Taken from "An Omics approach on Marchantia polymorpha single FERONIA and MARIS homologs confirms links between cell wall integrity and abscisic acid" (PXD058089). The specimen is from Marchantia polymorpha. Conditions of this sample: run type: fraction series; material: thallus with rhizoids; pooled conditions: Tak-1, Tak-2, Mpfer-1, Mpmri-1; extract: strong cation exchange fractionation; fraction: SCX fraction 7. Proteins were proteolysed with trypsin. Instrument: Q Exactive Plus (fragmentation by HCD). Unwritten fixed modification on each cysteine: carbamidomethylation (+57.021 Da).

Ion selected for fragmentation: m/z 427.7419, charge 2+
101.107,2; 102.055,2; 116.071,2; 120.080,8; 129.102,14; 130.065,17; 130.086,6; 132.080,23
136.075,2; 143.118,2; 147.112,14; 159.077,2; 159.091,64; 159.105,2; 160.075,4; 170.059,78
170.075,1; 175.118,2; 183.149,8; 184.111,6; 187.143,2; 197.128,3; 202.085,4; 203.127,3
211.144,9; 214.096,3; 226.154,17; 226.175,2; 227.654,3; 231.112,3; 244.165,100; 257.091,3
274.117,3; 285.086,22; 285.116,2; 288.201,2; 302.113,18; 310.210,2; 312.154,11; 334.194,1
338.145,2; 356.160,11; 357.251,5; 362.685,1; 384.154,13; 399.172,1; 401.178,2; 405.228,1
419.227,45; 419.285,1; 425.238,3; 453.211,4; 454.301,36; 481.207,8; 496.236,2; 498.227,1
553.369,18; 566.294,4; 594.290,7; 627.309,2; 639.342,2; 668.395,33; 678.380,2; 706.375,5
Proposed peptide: WDVPLPK
Reliability: 0.99
Mods: none
Calculated monoisotopic mass: 853.4698 Da
Precursor error: -0.6 ppm
Share of listed intensity explained: 61%
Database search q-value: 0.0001
Taxon: Marchantia polymorpha
Fragment annotation: 101.11 is Imm-K | 129.10 is y1-H2O+ | 130.09 is y1-NH3+ | 147.11 is y1+ | 159.09 is Imm-W | 183.15 is int(PL-CO) | 197.13 is int(VP) | 211.14 is int(PL) | 226.15 is y2-H2O+ | 227.65 is y4++ | 244.17 is y2+ | 274.12 is a2+ | 302.11 is b2+ | 310.21 is int(VPL) | 312.15 is int(DVP) | 357.25 is y3+ | 401.18 is b3+ | 419.23 is p-NH3++ | 425.24 is int(DVPL) | 454.30 is y4+ | 553.37 is y5+ | 668.40 is y6+